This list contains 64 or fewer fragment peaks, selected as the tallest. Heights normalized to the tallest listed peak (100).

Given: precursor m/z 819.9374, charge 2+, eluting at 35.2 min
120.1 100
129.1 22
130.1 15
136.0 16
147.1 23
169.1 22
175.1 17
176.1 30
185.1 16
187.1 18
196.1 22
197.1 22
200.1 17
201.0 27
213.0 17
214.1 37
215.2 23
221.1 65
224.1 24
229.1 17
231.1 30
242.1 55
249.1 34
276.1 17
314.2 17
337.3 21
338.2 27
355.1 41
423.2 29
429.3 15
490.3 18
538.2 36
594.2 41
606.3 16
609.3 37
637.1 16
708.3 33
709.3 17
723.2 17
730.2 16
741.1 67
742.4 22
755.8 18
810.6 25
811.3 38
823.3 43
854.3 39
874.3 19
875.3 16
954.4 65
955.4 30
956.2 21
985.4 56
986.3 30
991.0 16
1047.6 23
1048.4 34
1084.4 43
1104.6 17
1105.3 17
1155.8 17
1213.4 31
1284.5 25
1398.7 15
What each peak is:
120.1  Imm-F
175.1  y1
214.1  a2
224.1  b2-H2O
242.1  b2
337.3  b3-H2O
338.2  b3-NH3
355.1  b3
538.2  b5-NH3
594.2  y5
637.1  b6-NH3
723.2  y6-H2O
741.1  y6
755.8  y13²⁺
810.6  p-H2O²⁺
854.3  y7
985.4  y8
986.3  y8 M+1
1084.4  y9
1213.4  y10
1284.5  y11
Best match: QLIAEVMLFSQGFR (secure)
Chemical formula: C75H119N19O20S
Precursor mass error: +0.2 ppm
Intensity explained: 42%
Bond coverage: 10 of 13
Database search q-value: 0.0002
Organism: Drosophila melanogaster
Precursor neutral mass: 1637.860 Da
Residues whose order the peaks leave open: S10-F13

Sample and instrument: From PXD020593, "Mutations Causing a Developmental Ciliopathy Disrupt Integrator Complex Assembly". Species in the dataset: Drosophila melanogaster and Homo sapiens. The proteins underwent trypsin digestion. The mass spectrometer used for acquisition was Orbitrap Fusion. MS2 resolution: low (0.5 m/z tolerance).